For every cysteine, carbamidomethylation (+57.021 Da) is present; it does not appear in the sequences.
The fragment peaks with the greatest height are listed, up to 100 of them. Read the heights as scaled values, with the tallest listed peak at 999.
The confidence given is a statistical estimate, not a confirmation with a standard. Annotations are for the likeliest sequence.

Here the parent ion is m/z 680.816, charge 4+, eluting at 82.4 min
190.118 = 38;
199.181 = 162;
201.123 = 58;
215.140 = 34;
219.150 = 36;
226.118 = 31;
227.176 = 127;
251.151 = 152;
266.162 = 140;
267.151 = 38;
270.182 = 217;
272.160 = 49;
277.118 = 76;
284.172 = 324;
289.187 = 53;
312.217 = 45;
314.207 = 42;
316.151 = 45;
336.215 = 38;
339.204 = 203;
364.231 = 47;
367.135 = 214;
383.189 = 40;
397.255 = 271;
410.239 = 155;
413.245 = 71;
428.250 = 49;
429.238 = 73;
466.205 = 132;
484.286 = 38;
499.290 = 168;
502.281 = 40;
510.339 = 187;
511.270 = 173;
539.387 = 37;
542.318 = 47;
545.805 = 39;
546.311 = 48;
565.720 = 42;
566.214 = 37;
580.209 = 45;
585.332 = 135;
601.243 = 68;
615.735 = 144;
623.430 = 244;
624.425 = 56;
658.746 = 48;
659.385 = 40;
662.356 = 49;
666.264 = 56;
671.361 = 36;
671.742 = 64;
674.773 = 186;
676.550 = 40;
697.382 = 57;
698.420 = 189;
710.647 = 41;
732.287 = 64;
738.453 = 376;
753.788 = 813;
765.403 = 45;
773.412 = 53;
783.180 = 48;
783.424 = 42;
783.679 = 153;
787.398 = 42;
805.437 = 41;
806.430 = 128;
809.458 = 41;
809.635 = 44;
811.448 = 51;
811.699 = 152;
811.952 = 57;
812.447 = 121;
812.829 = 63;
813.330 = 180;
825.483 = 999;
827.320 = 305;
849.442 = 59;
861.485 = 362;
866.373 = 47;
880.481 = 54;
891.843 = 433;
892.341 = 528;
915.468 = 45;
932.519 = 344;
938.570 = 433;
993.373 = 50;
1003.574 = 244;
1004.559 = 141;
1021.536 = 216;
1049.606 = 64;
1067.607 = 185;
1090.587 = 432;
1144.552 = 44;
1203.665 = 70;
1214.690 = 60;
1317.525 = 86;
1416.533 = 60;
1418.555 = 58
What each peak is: y2 = 284.17; y3 = 397.26; y4 = 510.34; y5 = 623.43; y5²⁺ = 312.22; y6 = 738.45; y7 = 825.48; y7²⁺ = 413.25; y8 = 938.57; y9 = 1067.61; y10 = 1214.69; b3 = 367.14; b4 = 466.21; b9²⁺ = 580.21; b10²⁺ = 615.74; b12²⁺ = 753.79; b13²⁺ = 827.32; b14²⁺ = 891.84; y2-H2O = 266.16; y9-H2O = 1049.61; b11-NH3²⁺ = 671.74; precursor-NH3⁴⁺ = 676.55; int(LL-CO) = 199.18; int(LS) = 201.12; int(LL) = 227.18; int(LH) = 251.15; int(EF) = 277.12; int(LSD) = 316.15; int(LSDL) = 429.24; b14²⁺ iso1 = 892.34
Best candidate: [+43.0058]-DAHVCGRCCAEFFELSDLLLHK [near certain]
Explained intensity: 52%
Backbone bonds with an ion: 13 of 21
Protein match: Sal-like protein 1 (SALL1, Q9NSC2)
Taxon: Homo sapiens
Precursor neutral mass: 2719.235 Da

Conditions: Sample source (organism): Homo sapiens. Sample conditions: strain: U2OS; treatment: untreated; time: 0 h; extract: His10-SUMO-2 conjugate purification (denaturing). For digestion, trypsin was used. Fragmentation | HCD.